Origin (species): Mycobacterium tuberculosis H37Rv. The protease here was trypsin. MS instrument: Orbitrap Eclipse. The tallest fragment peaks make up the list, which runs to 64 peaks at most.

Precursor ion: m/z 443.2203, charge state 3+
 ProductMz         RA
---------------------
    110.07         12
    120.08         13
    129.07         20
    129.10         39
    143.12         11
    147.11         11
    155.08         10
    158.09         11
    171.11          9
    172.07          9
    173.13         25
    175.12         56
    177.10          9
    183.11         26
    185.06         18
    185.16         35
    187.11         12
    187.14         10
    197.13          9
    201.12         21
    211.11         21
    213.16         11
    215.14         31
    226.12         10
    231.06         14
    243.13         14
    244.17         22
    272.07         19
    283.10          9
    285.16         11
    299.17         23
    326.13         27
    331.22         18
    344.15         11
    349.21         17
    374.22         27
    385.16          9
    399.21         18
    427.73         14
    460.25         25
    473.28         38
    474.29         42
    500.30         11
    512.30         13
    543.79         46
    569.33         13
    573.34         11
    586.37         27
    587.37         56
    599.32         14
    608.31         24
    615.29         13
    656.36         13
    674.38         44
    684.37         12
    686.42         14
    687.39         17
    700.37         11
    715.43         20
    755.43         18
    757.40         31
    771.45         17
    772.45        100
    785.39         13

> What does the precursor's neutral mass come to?
By the relation M = (m/z − 1.00728) × 3, M is 1326.639 Da.

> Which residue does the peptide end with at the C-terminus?
Arginine, R.

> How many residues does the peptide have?
12 amino acid residues.

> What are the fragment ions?
| m/z | ion |
|---|---|
| 175.12 | y1 +R |
| 399.21 | y3 +SH |
| 512.30 | y4 +I |
| 599.32 | y5 +S |
| 700.37 | y6 +T |
| 757.40 | y7 +G |
| 427.73 | y8^2+ +P |
| 158.09 | y1-NH3 |
| 272.07 | b2-H2O |
| 385.16 | b3-H2O |
| 110.07 | imm. H |

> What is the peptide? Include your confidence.
EC(cam)LAPGTSISHR
Confidence: very high, 99%

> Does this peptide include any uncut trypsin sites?
No, none.

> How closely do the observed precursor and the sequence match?
The deviation from the calculated m/z of 443.2190 is +3.0 ppm.